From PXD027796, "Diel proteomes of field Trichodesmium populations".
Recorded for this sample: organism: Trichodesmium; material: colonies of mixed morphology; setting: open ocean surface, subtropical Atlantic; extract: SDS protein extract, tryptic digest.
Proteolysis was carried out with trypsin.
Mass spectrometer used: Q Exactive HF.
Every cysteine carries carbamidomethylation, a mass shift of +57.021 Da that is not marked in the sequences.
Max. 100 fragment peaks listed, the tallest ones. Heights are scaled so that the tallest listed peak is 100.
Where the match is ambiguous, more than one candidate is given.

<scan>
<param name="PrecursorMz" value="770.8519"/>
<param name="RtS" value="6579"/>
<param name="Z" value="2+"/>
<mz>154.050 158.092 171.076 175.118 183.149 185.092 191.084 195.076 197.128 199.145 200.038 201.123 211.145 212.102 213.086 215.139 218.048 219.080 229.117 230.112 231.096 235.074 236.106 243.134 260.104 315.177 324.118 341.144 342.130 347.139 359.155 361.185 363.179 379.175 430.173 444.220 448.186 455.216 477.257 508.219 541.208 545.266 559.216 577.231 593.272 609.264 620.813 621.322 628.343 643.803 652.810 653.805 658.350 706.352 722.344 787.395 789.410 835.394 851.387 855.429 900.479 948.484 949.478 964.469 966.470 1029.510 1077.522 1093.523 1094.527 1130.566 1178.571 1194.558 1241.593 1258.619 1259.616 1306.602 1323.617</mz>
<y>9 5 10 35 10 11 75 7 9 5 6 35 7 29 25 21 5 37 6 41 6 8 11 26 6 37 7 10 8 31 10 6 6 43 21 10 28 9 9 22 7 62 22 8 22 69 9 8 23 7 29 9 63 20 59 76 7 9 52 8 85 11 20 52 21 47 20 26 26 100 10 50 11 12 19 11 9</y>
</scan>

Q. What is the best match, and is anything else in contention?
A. SMQTELEITEGM(ox)R (confidence 0.99)

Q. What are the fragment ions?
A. y1-NH3 158.09; y1 175.12; a2 191.08; b2 219.08; y3-CH4SO 315.18; int QTE-H2O 341.14; b3 347.14; int QTE 359.16; y3 379.18; b4-H2O 430.17; y4-CH4SO 444.22; b4 448.19; y4 508.22; y5-CH4SO 545.27; b5-H2O 559.22; b5 577.23; y5 609.26; y11-H2O²⁺ 652.81; y6-CH4SO 658.35; y6 722.34; y7-CH4SO 787.40; y7 851.39; y8-CH4SO 900.48; y8 964.47; y9 1093.52; y9 13C 1094.53; y10-CH4SO 1130.57; y10 1194.56; y11-CH4SO 1258.62

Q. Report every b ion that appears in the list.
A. b2, b3, b4 and b5.